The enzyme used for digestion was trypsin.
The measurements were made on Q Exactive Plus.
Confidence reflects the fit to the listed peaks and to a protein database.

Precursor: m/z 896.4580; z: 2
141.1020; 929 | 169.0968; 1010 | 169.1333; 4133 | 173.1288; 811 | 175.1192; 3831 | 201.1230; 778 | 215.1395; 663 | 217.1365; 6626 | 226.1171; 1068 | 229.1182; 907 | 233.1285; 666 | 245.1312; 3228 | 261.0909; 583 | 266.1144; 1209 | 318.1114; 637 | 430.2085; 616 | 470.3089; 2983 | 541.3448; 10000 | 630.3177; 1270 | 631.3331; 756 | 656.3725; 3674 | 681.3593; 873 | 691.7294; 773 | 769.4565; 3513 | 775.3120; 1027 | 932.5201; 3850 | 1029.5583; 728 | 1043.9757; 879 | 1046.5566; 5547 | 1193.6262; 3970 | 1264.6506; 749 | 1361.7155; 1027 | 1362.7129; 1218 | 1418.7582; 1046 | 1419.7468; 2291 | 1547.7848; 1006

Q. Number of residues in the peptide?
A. Residues: 16.

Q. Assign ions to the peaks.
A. {"y(1) +R": 175.1192, "y(4) +PVV": 470.3089, "y(5) +A": 541.3448, "y(6) +D": 656.3725, "y(7) +L": 769.4565, "y(8) +Y": 932.5201, "y(9) +N": 1046.5566, "y(10) +F": 1193.6262, "y(11) +A": 1264.6506, "y(12) +P": 1361.7155, "y(12)(2+)": 681.3593, "y(13) +G": 1418.7582, "y(14) +E": 1547.7848, "b(2) +IM": 245.1312, "a(2)": 217.1365, "internal PA-CO": 141.1020, "internal PA": 169.0968, "internal LD-CO": 201.1230, "internal GPA": 226.1171, "internal LD": 229.1182, "internal ME": 261.0909, "internal MEG": 318.1114, "internal PAFN": 430.2085, "y(12)+i": 1362.7129}

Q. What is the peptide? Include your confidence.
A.
- IMEGPAFNYLDAPVVR [99%]

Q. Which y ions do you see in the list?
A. y1, y4, y5, y6, y7, y8, y9, y10, y11, y12, y13 and y14.

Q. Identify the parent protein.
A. Pyruvate dehydrogenase E1 component subunit beta (pdhb.S, Q6GR17), residues 309 to 324 (not unique: other genes encoding it, 3).

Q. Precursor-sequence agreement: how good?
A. The calculated m/z comes out at 896.4585, for an error of -0.6 ppm.